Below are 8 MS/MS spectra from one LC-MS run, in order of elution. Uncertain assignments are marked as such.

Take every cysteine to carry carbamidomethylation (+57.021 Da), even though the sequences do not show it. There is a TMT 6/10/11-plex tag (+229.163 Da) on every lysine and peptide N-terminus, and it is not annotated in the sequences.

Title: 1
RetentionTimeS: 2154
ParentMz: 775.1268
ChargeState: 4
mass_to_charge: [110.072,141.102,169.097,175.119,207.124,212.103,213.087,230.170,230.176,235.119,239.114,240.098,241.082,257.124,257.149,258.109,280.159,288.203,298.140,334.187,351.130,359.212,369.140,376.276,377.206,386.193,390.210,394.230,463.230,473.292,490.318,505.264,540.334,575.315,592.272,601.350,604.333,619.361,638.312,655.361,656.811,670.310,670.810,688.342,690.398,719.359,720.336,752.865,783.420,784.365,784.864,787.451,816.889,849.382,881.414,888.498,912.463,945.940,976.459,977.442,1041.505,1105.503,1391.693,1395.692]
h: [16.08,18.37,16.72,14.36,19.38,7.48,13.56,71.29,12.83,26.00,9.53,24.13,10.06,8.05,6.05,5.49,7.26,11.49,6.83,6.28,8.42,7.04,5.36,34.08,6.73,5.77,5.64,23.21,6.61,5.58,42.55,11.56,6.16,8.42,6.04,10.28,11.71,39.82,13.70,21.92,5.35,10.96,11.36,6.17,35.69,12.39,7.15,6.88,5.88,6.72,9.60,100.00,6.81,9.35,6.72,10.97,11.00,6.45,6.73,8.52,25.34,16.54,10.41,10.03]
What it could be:
1. M(+15.99)QVDQEEPHVEEQQ(+0.98)QQTPAENK (0.30)
2. M(+15.99)QVDQEEPHVEEQ(+0.98)QQQTPAENK (0.25)
3. M(+15.99)QVDQEEPHVEEQQQ(+0.98)QTPAENK (0.05)
4. another sequence or form (0.40)
The site of the modification is ambiguous.
Marked peaks, assuming the first: 110.072 is imm. H; 141.102 is PA-CO internal; 169.097 is PA internal; 207.124 is PH-CO internal; 230.170 is whole tag; 235.119 is PH internal; 240.098 is QE-H2O internal; 257.124 is QQ internal; 258.109 is QE internal; 298.140 is PAE internal; 334.187 is PHV internal; 376.276 is y1; 377.206 is b1; 394.230 is y5²⁺; 463.230 is EPHV internal; 473.292 is y2-NH3; 490.318 is y2; 505.264 is b2; 540.334 is b3-CH4SO; 592.272 is PHVEE internal; 601.350 is y3-H2O; 604.333 is b3; 619.361 is y3; 655.361 is b4-CH4SO; 670.310 is b9²⁺; 670.810 is b9²⁺ iso1; 690.398 is y4; 719.359 is b4; 720.336 is PHVEEQ internal; 783.420 is b5-CH4SO; 784.365 is b11²⁺; 784.864 is b11²⁺ iso1; 787.451 is y5; 888.498 is y6; 912.463 is b6-CH4SO; 976.459 is b6; 977.442 is b14²⁺; 1041.505 is b7-CH4SO; 1105.503 is b7

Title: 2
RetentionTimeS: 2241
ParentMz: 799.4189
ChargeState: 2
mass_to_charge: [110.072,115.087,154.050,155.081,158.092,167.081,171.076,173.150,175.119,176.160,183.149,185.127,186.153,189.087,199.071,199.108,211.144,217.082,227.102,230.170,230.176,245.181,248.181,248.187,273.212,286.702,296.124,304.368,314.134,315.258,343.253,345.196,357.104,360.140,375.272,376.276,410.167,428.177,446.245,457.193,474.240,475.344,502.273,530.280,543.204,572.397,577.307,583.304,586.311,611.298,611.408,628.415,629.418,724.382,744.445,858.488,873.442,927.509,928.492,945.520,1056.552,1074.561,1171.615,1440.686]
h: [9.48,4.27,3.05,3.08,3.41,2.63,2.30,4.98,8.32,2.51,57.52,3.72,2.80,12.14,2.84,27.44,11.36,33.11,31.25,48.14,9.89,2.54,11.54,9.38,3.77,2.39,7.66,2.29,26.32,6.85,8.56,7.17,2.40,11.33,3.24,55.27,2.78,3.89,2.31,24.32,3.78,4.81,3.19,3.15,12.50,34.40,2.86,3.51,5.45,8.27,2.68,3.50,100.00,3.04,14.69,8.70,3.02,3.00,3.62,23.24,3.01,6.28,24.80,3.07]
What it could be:
1. DEHLLEEAQQR via the M+1 peak (0.50)
2. another sequence or form (0.50)
Marked peaks: 110.072 is imm. H; 158.092 is y1-NH3; 175.119 is y1; 230.170 is whole tag; 345.196 is b1; 446.245 is a2; 474.240 is b2; 502.273 is y4; 583.304 is a3; 611.298 is b3; 724.382 is b4; 873.442 is y7

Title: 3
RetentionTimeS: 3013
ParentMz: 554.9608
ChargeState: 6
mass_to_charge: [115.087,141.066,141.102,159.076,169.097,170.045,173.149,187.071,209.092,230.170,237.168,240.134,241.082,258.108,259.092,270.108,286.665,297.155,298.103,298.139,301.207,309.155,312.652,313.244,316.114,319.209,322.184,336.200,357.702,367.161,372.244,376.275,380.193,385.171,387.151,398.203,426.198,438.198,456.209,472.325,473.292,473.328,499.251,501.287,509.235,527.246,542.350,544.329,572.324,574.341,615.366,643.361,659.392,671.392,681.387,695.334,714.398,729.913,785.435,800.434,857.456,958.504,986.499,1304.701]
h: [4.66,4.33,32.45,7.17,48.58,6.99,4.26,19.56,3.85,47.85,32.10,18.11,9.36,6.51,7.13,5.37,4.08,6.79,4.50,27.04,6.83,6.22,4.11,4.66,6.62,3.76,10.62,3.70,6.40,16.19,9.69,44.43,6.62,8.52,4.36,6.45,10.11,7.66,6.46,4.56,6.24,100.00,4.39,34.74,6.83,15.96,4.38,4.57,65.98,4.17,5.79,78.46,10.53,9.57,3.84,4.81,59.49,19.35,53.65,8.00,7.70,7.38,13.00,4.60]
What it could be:
1. AAEAAAAPAESAAPAAGEEPSKEEGEPK via the M+1 peak (0.90)
Protein match: Brain acid soluble protein 1 (BASP1, P80723) | Order not shown by the fragments: P8-P14, A15-E19, S21-E24, G25-E26
Marked peaks: 141.066 is SA-H2O internal; 141.102 is AP-CO internal; 159.076 is SA internal; 169.097 is AP internal; 187.071 is GE internal; 230.170 is whole tag; 237.168 is y2²⁺; 240.134 is AAP internal; 241.082 is EE-H2O internal; 258.108 is AGE internal; 259.092 is EE internal; 297.155 is PAAG internal; 298.103 is GEE-H2O internal; 298.139 is PAE internal; 301.207 is b1; 316.114 is GEE internal; 372.244 is b2; 376.275 is y1; 385.171 is PAES internal; 387.151 is AGEE internal; 426.198 is PAAGE internal; 456.209 is PAESA internal; 473.292 is a3; 473.328 is y2; 501.287 is b3; 527.246 is PAESAA internal; 542.350 is PSK internal; 544.329 is a4; 572.324 is b4; 574.341 is SKE internal; 615.366 is a5; 643.361 is b5; 659.392 is y4; 671.392 is EPSK internal; 681.387 is y8²⁺; 714.398 is b6; 729.913 is y9²⁺; 785.435 is b7; 800.434 is PSKEE internal; 857.456 is PSKEEG internal; 958.504 is y14²⁺

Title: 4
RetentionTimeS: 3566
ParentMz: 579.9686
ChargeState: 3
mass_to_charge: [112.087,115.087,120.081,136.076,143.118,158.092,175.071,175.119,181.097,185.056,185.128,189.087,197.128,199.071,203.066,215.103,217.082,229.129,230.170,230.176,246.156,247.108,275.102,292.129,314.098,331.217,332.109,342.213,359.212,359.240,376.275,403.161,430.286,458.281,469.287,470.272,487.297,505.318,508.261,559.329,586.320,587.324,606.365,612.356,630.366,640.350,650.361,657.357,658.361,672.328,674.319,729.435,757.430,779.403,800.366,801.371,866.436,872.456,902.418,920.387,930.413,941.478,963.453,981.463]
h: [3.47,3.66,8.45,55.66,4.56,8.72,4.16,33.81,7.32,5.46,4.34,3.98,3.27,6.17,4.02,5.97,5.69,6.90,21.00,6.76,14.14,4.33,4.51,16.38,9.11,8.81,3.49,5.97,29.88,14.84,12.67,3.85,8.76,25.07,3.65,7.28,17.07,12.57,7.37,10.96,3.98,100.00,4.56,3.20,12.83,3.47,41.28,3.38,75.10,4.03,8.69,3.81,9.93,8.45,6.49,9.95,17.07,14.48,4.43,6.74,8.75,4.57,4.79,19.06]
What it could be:
1. EVEAVDSEYQLAR (0.99)
Precursor error: +3.2 ppm | Protein match: Nardilysin (NRDC, O43847) | Order not shown by the fragments: none
Marked peaks: 112.087 is imm. R-NH3; 136.076 is imm. Y; 158.092 is y1-NH3; 175.071 is DS-CO internal; 175.119 is y1; 185.056 is DS-H2O internal; 185.128 is LA internal; 189.087 is SE-CO internal; 199.071 is SE-H2O internal; 203.066 is DS internal; 215.103 is VD internal; 217.082 is SE internal; 229.129 is y2-NH3; 230.170 is whole tag; 246.156 is y2; 292.129 is YQ internal; 314.098 is DSE-H2O internal; 331.217 is a1; 332.109 is DSE internal; 342.213 is y3-NH3; 359.212 is b1; 359.240 is y3; 430.286 is a2; 458.281 is b2; 469.287 is y4-H2O; 470.272 is y4-NH3; 487.297 is y4; 559.329 is a3; 587.324 is b3; 630.366 is a4; 640.350 is b4-H2O; 650.361 is y5; 658.361 is b4; 729.435 is a5; 757.430 is b5; 779.403 is y6; 866.436 is y7; 872.456 is b6; 941.478 is b7-H2O; 963.453 is y8-H2O; 981.463 is y8

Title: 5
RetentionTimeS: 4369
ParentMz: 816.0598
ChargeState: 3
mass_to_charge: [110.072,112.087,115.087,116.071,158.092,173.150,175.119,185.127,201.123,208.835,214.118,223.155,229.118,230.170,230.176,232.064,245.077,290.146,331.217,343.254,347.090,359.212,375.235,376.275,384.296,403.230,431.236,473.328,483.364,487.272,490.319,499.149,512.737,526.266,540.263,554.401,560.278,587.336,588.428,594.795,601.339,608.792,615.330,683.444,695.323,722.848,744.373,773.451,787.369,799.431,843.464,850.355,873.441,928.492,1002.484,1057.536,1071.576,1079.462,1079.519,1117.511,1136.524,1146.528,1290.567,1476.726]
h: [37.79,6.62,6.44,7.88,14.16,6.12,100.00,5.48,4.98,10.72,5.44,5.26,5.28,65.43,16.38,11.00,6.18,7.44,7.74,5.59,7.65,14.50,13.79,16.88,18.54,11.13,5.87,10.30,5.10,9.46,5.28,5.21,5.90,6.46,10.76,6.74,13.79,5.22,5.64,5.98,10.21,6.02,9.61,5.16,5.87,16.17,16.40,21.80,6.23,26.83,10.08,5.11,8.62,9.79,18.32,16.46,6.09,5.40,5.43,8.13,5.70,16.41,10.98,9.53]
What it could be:
1. EQQEAIEHIDEVQNEIDR, carrying a sodium ion in place of a proton (+21.982 Da) at an undetermined site (0.90)
Marked peaks: 110.072 is imm. H; 112.087 is imm. R-NH3; 158.092 is y1-NH3; 175.119 is y1; 185.127 is AI internal; 201.123 is ID-CO internal; 229.118 is ID internal; 230.170 is whole tag; 245.077 is DE internal; 290.146 is y2; 331.217 is a1; 359.212 is b1; 403.230 is y3; 487.272 is b2; 587.336 is a3; 608.792 is b8²⁺; 615.330 is b3; 722.848 is b10²⁺; 744.373 is b4; 787.369 is b11²⁺; 873.441 is y7; 928.492 is b6; 1002.484 is y8; 1079.519 is b7; 1117.511 is y9; 1136.524 is b17²⁺

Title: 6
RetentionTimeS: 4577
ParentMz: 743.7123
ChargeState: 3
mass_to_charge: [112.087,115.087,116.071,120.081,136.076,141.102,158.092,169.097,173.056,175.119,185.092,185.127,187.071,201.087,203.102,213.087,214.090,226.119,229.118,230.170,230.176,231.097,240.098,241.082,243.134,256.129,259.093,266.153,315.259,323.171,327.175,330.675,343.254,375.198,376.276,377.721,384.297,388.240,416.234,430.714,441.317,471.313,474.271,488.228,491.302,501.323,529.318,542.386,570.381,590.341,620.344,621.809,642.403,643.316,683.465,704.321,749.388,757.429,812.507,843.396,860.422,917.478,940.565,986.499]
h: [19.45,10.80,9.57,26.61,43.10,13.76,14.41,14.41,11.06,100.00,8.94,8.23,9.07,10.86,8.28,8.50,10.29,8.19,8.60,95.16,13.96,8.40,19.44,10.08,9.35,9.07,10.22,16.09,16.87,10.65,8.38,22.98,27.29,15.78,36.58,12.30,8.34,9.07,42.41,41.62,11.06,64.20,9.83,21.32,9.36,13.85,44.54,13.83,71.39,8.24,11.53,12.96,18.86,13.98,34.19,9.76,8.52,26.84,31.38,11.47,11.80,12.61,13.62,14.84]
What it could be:
1. IQVLQ(+0.98)QQADDAEERAER (0.95)
Precursor error: -3.8 ppm | Order not shown by the fragments: Q7-D9, A11-E12, A15-E16
Marked peaks: 112.087 is imm. R-NH3; 158.092 is y1-NH3; 175.119 is y1; 187.071 is AD internal; 201.087 is AE internal; 230.170 is whole tag; 231.097 is EE-CO internal; 241.082 is EE-H2O internal; 243.134 is LQ(+0.98) internal; 259.093 is EE internal; 266.153 is y4²⁺; 315.259 is a1; 330.675 is y5²⁺; 343.254 is b1; 375.198 is y3; 430.714 is y7²⁺; 471.313 is b2; 488.228 is y8²⁺; 542.386 is a3; 570.381 is b3; 643.316 is y5-NH3; 683.465 is b4; 812.507 is b5; 843.396 is y7-NH3; 860.422 is y7; 940.565 is b6

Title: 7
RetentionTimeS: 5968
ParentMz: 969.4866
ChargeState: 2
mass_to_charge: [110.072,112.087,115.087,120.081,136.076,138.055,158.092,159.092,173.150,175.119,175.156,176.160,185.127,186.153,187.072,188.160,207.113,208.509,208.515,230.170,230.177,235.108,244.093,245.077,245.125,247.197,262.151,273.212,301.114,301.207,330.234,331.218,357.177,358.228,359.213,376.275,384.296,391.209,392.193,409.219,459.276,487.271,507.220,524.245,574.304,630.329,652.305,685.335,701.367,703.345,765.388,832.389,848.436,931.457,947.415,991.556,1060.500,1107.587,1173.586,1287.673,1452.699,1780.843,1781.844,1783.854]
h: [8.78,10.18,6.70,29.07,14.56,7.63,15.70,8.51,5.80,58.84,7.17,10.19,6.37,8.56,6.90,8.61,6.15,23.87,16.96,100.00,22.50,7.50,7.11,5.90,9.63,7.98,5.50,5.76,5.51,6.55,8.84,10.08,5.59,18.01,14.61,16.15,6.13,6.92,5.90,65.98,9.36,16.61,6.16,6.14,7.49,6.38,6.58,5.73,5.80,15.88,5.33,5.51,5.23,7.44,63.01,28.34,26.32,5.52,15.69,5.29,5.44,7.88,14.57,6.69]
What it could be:
1. QQ(+0.98)SEEDLLLQDFSR (0.55)
2. Q(+0.98)QSEEDLLLQDFSR (0.45)
The site of the modification is ambiguous.
Protein match: Translocon-associated protein subunit gamma (SSR3, Q9UNL2)
Marked peaks, assuming the first: 112.087 is imm. R-NH3; 120.081 is imm. F; 158.092 is y1-NH3; 175.119 is y1; 207.113 is FS-CO internal; 230.170 is whole tag; 235.108 is FS internal; 244.093 is QD internal; 245.077 is ED internal; 245.125 is y2-NH3; 262.151 is y2; 330.234 is a1; 357.177 is LQD internal; 358.228 is b1; 391.209 is y3-H2O; 392.193 is y3-NH3; 409.219 is y3; 459.276 is a2; 487.271 is b2; 507.220 is y4-NH3; 524.245 is y4; 574.304 is b3; 652.305 is y5; 685.335 is b4-H2O; 703.345 is b4; 765.388 is y6; 832.389 is b5; 947.415 is b6; 991.556 is y8; 1060.500 is b7; 1173.586 is b8

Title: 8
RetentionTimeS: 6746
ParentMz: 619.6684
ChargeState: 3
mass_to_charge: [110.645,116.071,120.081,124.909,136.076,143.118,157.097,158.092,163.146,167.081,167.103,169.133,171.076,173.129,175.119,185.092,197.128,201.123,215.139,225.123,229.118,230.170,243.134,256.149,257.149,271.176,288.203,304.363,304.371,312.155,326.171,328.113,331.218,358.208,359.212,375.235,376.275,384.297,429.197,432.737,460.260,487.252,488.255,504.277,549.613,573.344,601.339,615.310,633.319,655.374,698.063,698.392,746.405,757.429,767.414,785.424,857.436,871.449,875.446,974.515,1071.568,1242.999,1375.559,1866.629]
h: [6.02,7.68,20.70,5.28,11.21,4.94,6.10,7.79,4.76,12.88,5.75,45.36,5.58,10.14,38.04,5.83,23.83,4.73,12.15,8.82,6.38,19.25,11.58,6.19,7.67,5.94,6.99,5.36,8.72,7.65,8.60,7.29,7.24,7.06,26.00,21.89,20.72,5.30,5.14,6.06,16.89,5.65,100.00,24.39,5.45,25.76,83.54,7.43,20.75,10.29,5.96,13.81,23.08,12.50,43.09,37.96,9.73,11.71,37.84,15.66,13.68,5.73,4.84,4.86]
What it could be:
1. EELPSPVELEESLR via the M+1 peak (0.99)
Protein match: Ras GTPase-activating-like protein IQGAP3 (IQGAP3, Q86VI3) | Order not shown by the fragments: none
Marked peaks: 157.097 is PS-CO internal; 158.092 is y1-NH3; 167.081 is PS-H2O internal; 169.133 is PV-CO internal; 173.129 is SL-CO internal; 175.119 is y1; 185.092 is PS internal; 197.128 is PV internal; 201.123 is SL internal; 215.139 is EL-CO internal; 225.123 is EL-H2O internal; 229.118 is VE internal; 230.170 is whole tag; 243.134 is EL internal; 271.176 is y2-NH3; 288.203 is y2; 326.171 is PVE internal; 331.218 is a1; 358.208 is y3-NH3; 359.212 is b1; 375.235 is y3; 460.260 is a2; 487.252 is y4-NH3; 488.255 is b2; 504.277 is y4; 573.344 is a3; 601.339 is b3; 615.310 is y5-H2O; 633.319 is y5; 698.392 is b4; 746.405 is y6; 757.429 is a5; 767.414 is b5-H2O; 785.424 is b5; 857.436 is y7-H2O; 875.446 is y7; 974.515 is y8; 1071.568 is y9

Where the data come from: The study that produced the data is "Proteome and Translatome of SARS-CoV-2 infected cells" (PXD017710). The sample analysed here came from Homo sapiens. Human cells were infected with SARS-CoV-2 and their proteome and translatome were profiled at 2, 6, 10 and 24 hours after infection. Samples were multiplexed with TMT labelling, with a bridge channel of control sample, and the pooled multiplex was fractionated by high-pH reversed-phase chromatography. Sample conditions: run type: fraction series; material: cells; fraction: 1. Digestion: trypsin. Instrument: Q Exactive HF (fragmentation by HCD).